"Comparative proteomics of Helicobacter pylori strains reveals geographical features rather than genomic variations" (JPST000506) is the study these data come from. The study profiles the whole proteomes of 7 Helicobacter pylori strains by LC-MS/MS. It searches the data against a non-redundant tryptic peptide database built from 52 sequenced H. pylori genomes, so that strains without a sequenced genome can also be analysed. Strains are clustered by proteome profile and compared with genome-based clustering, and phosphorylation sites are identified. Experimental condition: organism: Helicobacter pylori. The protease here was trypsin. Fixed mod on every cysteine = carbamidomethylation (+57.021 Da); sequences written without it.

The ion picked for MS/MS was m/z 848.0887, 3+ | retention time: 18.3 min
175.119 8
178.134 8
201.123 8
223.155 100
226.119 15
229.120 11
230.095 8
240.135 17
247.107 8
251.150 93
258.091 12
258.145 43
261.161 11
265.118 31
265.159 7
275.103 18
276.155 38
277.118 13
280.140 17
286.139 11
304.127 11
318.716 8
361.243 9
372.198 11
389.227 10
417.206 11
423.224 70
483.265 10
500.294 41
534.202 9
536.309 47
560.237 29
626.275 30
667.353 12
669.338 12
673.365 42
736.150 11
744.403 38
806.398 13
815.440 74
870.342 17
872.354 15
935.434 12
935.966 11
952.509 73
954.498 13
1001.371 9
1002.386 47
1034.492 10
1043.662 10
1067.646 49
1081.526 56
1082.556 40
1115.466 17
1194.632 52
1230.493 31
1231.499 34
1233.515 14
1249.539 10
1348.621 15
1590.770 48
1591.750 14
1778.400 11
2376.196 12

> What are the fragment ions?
[(276.16, "y2"), (423.22, "y3"), (536.31, "y4"), (673.37, "y5"), (744.40, "y6"), (815.44, "y7"), (952.51, "y8"), (1081.53, "y9"), (1194.63, "y10"), (372.20, "b3"), (500.29, "b4"), (1249.54, "b10"), (1348.62, "b11"), (1590.77, "b13"), (935.43, "b16^2"), (258.15, "y2-H2O"), (483.27, "b4-NH3"), (223.16, "HL-CO internal"), (230.10, "PC-CO internal"), (251.15, "HL internal"), (258.09, "PC internal"), (261.16, "LF internal"), (277.12, "FE internal"), (280.14, "HAA internal"), (534.20, "PCFE internal")]

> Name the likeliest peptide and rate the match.
RTNKPCFESEVLEHAAHLFEK
Assignment confidence: 99%

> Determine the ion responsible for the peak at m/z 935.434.
The m/z 935.434 peak is b16^2, meaning the first 16 residues (RTNKPCFESEVLEHAA), charge 2+.

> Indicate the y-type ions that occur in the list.
y2, y3, y4, y5, y6, y7, y8, y9 and y10.

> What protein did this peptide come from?
Isoleucine--tRNA ligase (C2R72_02880, A0A2T6VPI9, Helicobacter pylori), residues 297 to 317; number of other genes with the same peptide: 1.

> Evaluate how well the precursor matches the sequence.
From the calculated m/z, 848.0884, an error of +0.3 ppm follows.